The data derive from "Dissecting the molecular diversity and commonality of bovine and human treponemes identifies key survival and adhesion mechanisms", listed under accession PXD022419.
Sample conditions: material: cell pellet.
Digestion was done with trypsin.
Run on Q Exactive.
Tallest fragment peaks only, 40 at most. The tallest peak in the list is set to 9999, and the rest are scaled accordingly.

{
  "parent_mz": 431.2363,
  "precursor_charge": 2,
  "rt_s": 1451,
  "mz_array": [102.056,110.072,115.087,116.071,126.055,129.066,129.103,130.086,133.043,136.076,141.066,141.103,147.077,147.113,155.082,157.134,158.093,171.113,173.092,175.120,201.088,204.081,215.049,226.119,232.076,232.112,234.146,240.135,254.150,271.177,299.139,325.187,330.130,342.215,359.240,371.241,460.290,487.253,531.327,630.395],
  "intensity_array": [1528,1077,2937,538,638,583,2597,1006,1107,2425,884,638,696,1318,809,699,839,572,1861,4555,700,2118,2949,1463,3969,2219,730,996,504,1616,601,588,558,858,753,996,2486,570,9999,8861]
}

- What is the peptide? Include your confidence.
  AC(cam)VATAIR
Assignment confidence: confident, 99%

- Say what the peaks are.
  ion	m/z
y1	175.120
y3	359.240
y4	460.290
y5	531.327
y6	630.395
b2	232.076
y1-NH3	158.093
y2-NH3	271.177
y3-NH3	342.215
a2	204.081
internal-AT-H2O	155.082
internal-VA	171.113
internal-AT	173.092
imm(C(cam))	133.043

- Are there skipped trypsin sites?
  No.

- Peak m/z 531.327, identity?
  Ion: y5. m/z: 531.327. Corresponds to the last 5 residues (ATAIR), charge 1+.

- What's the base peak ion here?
  Peak at m/z 531.327, assigned y5: the last 5 residues (ATAIR), charge 1+.